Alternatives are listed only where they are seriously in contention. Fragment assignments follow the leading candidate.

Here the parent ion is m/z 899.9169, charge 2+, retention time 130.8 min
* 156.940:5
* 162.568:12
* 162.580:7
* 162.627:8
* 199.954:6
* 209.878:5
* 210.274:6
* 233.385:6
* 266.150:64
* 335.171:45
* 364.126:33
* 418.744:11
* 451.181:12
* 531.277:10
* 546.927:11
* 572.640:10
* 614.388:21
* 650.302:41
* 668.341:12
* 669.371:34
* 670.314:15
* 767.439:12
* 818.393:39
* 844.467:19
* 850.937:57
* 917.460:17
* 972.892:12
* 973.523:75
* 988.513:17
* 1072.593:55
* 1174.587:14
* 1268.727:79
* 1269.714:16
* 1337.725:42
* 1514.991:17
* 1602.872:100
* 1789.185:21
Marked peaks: 614.388 = y6 | 844.467 = y8 +ET | 973.523 = y9 +E | 1072.593 = y10 +V | 1268.727 = y12 +PV | 364.126 = b3 +S[+79.9663]PV | 1337.725 = y13-H3PO4 | 669.371 = y13-H3PO4(2+) | 767.439 = y15-H3PO4(2+) | 266.150 = b3-H3PO4 | 850.937 = p-H3PO4(2+)
Likeliest peptide: S[+79.9663]PVS[+79.9663]PVVEETPIGSIK
P(correct): 0.90
Calculated monoisotopic mass: 1797.8203 Da; Backbone bonds with an ion: 6 of 15; Source protein: Ankyrin-2b isoform X1 (ank2b, A0A6P6PQP8); Neutral mass: 1797.819 Da

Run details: In terms of species, the sample is from Carassius carassius. The proteins were cleaved with trypsin. Mass spectrometer used: Q Exactive.